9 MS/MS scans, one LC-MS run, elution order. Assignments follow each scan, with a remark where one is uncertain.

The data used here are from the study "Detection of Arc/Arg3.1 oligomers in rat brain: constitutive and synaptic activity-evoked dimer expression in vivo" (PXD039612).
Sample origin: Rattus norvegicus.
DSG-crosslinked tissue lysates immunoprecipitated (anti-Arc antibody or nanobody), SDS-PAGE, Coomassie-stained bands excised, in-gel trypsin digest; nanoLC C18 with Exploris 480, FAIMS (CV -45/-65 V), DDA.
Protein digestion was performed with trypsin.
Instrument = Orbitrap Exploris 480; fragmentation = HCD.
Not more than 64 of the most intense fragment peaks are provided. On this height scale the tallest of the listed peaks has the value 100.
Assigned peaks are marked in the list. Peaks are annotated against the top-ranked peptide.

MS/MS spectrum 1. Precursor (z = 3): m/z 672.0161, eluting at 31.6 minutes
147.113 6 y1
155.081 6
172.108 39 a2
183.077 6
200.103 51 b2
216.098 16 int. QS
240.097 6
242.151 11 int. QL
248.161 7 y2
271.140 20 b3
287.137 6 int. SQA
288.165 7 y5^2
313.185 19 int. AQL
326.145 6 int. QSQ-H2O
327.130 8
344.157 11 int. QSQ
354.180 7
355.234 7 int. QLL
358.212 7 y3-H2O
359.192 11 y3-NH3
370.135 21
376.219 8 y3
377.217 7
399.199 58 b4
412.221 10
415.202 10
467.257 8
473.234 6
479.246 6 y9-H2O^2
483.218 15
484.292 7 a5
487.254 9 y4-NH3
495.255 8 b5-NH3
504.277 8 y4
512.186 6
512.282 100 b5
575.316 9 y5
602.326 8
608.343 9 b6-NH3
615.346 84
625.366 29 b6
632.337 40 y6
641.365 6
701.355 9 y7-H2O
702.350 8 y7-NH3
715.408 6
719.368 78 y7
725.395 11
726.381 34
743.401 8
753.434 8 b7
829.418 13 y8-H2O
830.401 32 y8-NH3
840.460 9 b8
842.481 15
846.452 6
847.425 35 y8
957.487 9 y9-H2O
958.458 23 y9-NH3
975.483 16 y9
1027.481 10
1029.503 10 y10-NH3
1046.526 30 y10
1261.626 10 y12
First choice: [+57.0215]-AAAQLLQSQAQQSGAQQTK
Certainty: leaning, 75%
Other candidates: anything else, doubtful, 25%

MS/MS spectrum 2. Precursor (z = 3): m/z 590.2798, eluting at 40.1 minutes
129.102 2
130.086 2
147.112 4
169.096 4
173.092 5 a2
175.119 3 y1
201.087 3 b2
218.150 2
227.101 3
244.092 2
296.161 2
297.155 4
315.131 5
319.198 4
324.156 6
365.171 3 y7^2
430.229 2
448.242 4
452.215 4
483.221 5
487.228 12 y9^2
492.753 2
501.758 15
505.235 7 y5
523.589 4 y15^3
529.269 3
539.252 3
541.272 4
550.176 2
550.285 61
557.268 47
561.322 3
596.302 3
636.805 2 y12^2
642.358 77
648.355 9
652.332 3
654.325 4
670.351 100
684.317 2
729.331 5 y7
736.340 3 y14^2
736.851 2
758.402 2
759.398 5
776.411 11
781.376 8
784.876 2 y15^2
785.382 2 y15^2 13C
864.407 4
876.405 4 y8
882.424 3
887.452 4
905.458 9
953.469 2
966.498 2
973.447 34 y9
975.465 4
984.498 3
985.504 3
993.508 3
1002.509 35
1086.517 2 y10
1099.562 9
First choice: AEPAQN[+0.9840]ALPFSHSAGDR
Certainty: fairly confident, 85%
Other candidates: anything else, doubtful, 15%
Chemical formula: C75H113N23O27; Monoisotopic mass: 1767.8176 Da; Bond coverage: 9 of 16

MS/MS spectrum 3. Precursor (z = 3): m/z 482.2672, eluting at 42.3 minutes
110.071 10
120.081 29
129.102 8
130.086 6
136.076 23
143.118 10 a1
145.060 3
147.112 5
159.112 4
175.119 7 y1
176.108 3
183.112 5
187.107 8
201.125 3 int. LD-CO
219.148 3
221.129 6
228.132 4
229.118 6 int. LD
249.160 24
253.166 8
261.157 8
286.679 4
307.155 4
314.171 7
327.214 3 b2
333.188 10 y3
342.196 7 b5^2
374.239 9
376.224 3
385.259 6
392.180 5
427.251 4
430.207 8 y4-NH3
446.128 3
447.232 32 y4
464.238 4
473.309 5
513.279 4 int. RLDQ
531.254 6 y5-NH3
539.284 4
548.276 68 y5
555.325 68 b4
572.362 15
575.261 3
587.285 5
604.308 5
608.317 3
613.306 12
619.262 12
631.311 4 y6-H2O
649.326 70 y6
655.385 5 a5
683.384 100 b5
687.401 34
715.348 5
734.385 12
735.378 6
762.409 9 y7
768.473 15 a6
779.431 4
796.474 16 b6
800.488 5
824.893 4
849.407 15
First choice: [+57.0215]-LRLDQLTTNSAR
Certainty: tentative, 40%
Other candidates: LRLD[+57.0215]QLTTNSAR, doubtful, 25%; anything else, doubtful, 35%

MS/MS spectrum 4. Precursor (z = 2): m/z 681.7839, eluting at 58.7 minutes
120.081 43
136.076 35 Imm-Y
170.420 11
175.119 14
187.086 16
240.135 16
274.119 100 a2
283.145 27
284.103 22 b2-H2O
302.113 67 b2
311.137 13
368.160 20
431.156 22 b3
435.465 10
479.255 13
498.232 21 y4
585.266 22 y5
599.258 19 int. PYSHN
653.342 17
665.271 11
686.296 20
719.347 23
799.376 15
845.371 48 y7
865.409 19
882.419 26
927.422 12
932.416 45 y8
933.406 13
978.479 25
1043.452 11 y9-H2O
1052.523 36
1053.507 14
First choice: DWESPYSHNLD
Certainty: confident, 99%
Chemical formula: C60H79N15O22; Monoisotopic mass: 1361.5524 Da; Bond coverage: 5 of 10

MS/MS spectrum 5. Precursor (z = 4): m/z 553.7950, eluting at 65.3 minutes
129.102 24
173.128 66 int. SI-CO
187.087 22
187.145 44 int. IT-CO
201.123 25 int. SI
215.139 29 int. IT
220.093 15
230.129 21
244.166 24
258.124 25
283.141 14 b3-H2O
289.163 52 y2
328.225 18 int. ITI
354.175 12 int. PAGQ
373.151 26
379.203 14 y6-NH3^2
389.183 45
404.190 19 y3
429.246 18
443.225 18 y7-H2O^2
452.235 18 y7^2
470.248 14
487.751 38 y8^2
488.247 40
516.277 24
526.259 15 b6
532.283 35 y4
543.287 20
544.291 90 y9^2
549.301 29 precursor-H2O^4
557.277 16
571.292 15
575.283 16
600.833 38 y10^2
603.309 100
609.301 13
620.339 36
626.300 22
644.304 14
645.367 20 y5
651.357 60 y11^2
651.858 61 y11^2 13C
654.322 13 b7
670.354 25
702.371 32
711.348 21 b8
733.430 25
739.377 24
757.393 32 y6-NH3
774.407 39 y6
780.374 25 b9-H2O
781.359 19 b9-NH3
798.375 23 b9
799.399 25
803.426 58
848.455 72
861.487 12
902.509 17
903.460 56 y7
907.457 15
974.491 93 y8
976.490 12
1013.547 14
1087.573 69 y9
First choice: N[+0.9840]GKPAGQGSITILAEEIKDNR
Certainty: fairly confident, 90%
Chemical formula: C93H158N28O34; Monoisotopic mass: 2211.1495 Da; Bond coverage: 14 of 20

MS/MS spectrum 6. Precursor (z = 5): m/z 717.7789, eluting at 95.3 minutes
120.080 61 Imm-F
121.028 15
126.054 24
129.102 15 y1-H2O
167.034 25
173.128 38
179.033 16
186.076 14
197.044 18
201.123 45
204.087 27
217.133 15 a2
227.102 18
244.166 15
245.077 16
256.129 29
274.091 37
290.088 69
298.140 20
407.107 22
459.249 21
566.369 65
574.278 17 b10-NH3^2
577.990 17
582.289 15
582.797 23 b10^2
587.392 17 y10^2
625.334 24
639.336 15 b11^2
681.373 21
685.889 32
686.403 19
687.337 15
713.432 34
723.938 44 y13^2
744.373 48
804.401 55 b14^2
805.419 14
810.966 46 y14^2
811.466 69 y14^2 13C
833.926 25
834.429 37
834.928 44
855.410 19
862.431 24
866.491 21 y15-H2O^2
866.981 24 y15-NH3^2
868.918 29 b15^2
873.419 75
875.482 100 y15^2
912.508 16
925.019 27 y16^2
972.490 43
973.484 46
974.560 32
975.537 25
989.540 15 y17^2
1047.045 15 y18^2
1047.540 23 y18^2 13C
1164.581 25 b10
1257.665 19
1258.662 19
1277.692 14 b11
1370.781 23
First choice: FPYGRPEFLGLSQDEVEC[+71.0371]SADHIARPILILK
Certainty: tentative, 40%
Other candidates: anything else, tentative, 60%

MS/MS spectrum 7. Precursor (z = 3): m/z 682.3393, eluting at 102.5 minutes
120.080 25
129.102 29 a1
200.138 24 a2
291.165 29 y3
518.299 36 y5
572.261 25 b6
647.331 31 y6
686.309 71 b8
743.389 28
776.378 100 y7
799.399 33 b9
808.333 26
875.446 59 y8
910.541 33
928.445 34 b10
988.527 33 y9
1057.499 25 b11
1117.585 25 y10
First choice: [+57.0215]-VAGTGEGGLEELVEELNSGK
Certainty: leaning, 70%
Other candidates: anything else, doubtful, 30%

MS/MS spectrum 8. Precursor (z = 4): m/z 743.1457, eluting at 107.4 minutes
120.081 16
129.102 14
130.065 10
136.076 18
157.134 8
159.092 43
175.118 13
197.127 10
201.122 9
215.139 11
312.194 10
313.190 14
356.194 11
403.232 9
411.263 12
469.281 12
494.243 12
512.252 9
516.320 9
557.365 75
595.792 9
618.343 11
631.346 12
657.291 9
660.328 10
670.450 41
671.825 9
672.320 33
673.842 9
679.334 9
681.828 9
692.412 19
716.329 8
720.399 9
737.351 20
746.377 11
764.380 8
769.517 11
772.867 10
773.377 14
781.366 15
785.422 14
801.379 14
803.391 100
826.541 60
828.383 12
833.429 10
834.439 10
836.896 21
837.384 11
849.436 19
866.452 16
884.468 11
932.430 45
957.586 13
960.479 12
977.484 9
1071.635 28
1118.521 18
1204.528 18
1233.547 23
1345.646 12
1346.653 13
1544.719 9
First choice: unassigned

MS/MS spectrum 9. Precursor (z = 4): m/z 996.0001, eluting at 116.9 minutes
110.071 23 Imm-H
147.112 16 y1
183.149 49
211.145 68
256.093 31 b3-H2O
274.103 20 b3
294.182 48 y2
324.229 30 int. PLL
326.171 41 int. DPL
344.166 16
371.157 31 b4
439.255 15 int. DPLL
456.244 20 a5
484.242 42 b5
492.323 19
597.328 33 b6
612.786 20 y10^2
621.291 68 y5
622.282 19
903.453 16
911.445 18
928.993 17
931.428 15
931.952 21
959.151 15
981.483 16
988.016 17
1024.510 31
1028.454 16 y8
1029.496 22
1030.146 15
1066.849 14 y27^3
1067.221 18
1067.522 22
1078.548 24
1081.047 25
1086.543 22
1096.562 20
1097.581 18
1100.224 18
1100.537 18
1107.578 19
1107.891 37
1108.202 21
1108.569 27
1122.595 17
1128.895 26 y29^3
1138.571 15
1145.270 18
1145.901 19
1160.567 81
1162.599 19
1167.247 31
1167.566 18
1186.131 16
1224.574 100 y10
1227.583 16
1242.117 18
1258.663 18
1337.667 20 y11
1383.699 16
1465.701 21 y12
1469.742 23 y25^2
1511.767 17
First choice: ASDPLLSVLM[+15.9949]WGVNHSINELSHVQIPVMLM[+31.9898]PDDFK
Certainty: doubtful, 20%
Other candidates: ASDPLLSVLM[+15.9949]WGVNHSINELSHVQIPVM[+31.9898]LMPDDFK, doubtful, 15%; anything else, leaning, 65%